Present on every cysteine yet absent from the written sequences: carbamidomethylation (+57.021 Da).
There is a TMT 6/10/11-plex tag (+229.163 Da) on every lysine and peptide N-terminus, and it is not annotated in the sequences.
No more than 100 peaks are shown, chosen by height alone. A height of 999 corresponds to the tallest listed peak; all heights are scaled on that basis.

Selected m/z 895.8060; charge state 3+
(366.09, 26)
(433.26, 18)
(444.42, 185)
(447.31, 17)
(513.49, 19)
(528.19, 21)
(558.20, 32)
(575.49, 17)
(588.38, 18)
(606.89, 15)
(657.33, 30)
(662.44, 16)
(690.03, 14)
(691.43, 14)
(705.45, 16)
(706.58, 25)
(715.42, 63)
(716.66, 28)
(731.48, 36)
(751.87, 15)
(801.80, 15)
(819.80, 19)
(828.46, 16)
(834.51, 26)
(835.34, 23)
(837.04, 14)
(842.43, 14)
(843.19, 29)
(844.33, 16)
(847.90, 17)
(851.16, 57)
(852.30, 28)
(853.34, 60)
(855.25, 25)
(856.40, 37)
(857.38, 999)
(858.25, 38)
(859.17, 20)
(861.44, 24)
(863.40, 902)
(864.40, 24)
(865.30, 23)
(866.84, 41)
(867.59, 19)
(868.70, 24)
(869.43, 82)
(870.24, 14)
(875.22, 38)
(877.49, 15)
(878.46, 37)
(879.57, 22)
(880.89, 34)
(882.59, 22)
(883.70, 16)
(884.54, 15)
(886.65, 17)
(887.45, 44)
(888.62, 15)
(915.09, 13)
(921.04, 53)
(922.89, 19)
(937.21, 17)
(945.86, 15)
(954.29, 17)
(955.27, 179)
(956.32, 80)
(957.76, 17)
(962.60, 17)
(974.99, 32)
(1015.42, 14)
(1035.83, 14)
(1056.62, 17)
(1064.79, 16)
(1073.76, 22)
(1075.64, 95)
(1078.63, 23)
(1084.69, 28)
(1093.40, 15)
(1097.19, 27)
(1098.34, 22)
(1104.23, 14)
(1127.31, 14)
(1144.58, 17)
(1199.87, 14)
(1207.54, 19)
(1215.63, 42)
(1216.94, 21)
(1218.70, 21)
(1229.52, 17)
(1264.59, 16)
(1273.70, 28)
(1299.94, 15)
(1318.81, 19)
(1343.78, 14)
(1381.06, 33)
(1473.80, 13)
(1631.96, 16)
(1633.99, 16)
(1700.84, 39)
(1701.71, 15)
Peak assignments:
863.40,p-H3PO4 3+
444.42,y4 2+ or b7 2+
955.27,y14-H2O 2+
869.43,b7-H2O or y4-H2O
558.20,b4
1273.70,b11
Best match: ASLGSLEGEAEAEASS[+79.9663]PKGK, 0.75; or ASLGSLEGEAEAEAS[+79.9663]SPKGK, 0.20
From protein: Neuroblast differentiation-associated protein AHNAK (AHNAK, Q09666)
Species: Homo sapiens
Observed mass: 2684.396 Da

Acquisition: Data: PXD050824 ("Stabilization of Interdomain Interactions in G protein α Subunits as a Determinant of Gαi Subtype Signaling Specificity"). In terms of species, the sample is from Homo sapiens. Peptides were produced with trypsin as the protease. Instrument and fragmentation method: Orbitrap Fusion, CID. Low-resolution MS/MS; allow 0.5 m/z on fragment masses.